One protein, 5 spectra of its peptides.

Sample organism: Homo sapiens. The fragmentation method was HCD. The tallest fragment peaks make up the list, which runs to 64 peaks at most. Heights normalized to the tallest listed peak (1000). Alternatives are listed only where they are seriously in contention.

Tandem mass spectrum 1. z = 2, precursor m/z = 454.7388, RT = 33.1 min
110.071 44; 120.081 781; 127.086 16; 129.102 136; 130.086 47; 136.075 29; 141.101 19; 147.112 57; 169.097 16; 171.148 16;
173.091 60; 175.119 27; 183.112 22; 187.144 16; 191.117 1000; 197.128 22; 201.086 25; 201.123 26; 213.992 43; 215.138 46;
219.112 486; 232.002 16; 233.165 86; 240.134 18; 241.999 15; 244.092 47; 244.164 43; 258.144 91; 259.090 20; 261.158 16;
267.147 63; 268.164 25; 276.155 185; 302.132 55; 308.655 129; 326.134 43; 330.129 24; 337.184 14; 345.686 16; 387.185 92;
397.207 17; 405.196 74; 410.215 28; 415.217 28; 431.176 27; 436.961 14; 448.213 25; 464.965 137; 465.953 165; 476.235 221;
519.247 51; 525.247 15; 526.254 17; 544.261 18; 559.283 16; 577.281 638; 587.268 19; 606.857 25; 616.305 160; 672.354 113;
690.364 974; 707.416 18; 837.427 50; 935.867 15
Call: AFLTAEEK
Probability correct: 0.99
Fragment assignments: imm(F) at 120.081; y1-H2O at 129.102; y1-NH3 at 130.086; y1 at 147.112; internal TA at 173.091; internal LT-CO at 187.144; a2 at 191.117; internal LT-H2O at 197.128; internal AE at 201.086; internal LT at 215.138; b2 at 219.112; internal FL-CO at 233.165; y2-H2O at 258.144; internal EE at 259.090; internal FL at 261.158; y2 at 276.155; internal TAE at 302.132; internal AEE at 330.129; y6 2+ at 345.686; y3-H2O at 387.185; y3 at 405.196; y7-H2O 2+ at 410.215; internal LTAE at 415.217; internal TAEE at 431.176; y4 at 476.235; y5 at 577.281; y6-H2O at 672.354; y6 at 690.364; y7 at 837.427

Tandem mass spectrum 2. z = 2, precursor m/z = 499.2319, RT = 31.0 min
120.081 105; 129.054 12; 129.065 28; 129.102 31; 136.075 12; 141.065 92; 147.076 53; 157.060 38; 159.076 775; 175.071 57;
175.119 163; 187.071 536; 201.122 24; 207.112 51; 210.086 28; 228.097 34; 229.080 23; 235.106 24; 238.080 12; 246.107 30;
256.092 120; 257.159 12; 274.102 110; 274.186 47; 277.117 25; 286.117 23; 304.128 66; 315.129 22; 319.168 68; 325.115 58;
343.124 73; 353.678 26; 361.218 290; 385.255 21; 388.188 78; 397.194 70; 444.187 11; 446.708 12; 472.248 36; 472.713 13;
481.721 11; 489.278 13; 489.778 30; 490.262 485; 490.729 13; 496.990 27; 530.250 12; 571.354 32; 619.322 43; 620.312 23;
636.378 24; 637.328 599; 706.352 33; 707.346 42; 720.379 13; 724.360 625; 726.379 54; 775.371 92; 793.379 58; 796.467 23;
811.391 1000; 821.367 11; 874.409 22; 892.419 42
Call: DASSFESVR
Probability correct: 0.99
Fragment assignments: imm(F) at 120.081; internal SS-CO at 147.076; internal SS-H2O at 157.060; a2 at 159.076; internal SS at 175.071; y1 at 175.119; b2 at 187.071; internal SF-CO at 207.112; internal SF at 235.106; a3 at 246.107; b3-H2O at 256.092; y2-NH3 at 257.159; b3 at 274.102; y2 at 274.186; internal FE at 277.117; y5 2+ at 319.168; b4-H2O at 343.124; y6-H2O 2+ at 353.678; y3 at 361.218; y7-H2O 2+ at 397.194; y4-H2O at 472.248; y4 at 490.262; y5-H2O at 619.322; y5 at 637.328; y6-H2O at 706.352; y6 at 724.360; y7-H2O at 793.379; y7 at 811.391

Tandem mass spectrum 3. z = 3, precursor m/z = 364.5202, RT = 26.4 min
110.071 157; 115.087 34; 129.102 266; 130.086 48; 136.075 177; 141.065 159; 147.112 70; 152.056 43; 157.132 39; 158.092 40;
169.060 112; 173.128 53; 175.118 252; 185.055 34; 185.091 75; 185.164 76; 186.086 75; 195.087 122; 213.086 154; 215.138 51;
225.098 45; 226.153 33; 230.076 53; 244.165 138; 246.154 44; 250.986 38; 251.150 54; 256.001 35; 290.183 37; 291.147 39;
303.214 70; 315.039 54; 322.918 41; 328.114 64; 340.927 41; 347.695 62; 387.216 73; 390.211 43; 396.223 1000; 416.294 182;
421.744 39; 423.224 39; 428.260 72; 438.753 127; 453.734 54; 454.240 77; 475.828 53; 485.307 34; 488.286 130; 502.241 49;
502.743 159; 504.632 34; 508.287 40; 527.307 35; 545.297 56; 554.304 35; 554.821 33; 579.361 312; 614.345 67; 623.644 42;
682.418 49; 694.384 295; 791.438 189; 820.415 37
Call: ANDPDYLKR
Probability correct: 0.99
Fragment assignments: imm(Y) at 136.075; a2 at 158.092; b2-NH3 at 169.060; y1 at 175.118; internal DP-CO at 185.091; b2 at 186.086; internal DP at 213.086; internal ND at 230.076; y4 2+ at 290.183; y2 at 303.214; internal DPD at 328.114; y5 2+ at 347.695; y6-H2O 2+ at 387.216; y6 2+ at 396.223; y3 at 416.294; y7 2+ at 453.734; y8-NH3 2+ at 502.241; y4 at 579.361; y5 at 694.384; y6 at 791.438

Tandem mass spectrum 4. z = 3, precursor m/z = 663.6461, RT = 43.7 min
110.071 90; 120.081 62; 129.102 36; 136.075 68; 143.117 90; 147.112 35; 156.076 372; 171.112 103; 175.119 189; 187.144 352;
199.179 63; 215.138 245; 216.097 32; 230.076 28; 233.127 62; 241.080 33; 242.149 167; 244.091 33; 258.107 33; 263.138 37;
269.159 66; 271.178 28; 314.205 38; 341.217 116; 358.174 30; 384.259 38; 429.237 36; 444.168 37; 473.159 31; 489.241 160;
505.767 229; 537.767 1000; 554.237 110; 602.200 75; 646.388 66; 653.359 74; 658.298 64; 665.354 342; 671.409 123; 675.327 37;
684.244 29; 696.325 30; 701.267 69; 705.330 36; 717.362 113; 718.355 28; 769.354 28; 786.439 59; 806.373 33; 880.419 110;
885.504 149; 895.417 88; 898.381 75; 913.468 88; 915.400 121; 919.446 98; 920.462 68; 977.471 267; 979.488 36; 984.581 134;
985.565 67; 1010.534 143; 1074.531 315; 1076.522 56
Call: TLVDNDQEPPYSM[Oxidation]ITLH
Probability correct: 0.99
Fragment assignments: imm(H) at 110.071; imm(Y) at 136.075; y1 at 156.076; a2 at 187.144; b2 at 215.138; internal DQ-CO at 216.097; internal DN at 230.076; y4 2+ at 242.149; internal DQ at 244.091; internal QE at 258.107; y2 at 269.159; b3 at 314.205; internal PPY at 358.174; b4 at 429.237; internal VDND at 444.168; internal DNDQ at 473.159; y8 2+ at 489.241; y9-CH4SO 2+ at 505.767; y9 2+ at 537.767; y6-CH4SO at 653.359; b6 at 658.298; internal PPYSM[Oxidation]I at 705.330; y6 at 717.362; y7 at 880.419; b8-NH3 at 898.381; b8 at 915.400; y8 at 977.471; y9-CH4SO at 1010.534; y9 at 1074.531

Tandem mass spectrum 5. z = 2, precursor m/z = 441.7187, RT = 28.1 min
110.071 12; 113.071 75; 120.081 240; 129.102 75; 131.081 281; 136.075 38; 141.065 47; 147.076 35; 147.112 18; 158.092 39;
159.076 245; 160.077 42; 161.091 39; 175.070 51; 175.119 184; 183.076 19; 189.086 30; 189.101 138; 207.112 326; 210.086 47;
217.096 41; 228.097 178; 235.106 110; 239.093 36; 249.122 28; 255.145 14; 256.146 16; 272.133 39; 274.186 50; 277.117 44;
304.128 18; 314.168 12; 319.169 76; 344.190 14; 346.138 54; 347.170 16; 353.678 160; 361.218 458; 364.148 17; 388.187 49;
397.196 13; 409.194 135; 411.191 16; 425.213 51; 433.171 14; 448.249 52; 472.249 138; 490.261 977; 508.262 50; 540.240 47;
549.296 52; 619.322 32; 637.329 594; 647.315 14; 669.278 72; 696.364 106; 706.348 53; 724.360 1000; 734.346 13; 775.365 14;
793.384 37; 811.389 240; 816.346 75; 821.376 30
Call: ASSFESVR
Probability correct: 0.99
Fragment assignments: imm(F) at 120.081; a2 at 131.081; b2-H2O at 141.065; internal SS-CO at 147.076; y1-NH3 at 158.092; b2 at 159.076; internal SS at 175.070; y1 at 175.119; internal SF-CO at 207.112; internal SF-H2O at 217.096; b3-H2O at 228.097; internal SF at 235.106; internal FE-CO at 249.122; y2 at 274.186; internal FE at 277.117; y5 2+ at 319.169; y3-NH3 at 344.190; internal SFE-H2O at 346.138; y6-H2O 2+ at 353.678; y3 at 361.218; internal SFE at 364.148; y7-H2O 2+ at 397.196; y4-H2O at 472.249; y4 at 490.261; y5-H2O at 619.322; y5 at 637.329; y6-H2O at 706.348; y6 at 724.360; y7-H2O at 793.384; y7 at 811.389

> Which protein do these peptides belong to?
RING finger and SPRY domain-containing protein 1 (RSPRY1, Q96DX4).

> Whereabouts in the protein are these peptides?
TLVDNDQEPPYSMITLH (113-129), ANDPDYLKR (279-287), DASSFESVR (343-351), ASSFESVR (344-351), AFLTAEEK (498-505).

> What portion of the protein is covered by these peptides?
covered=43; length=576 residues; coverage=7%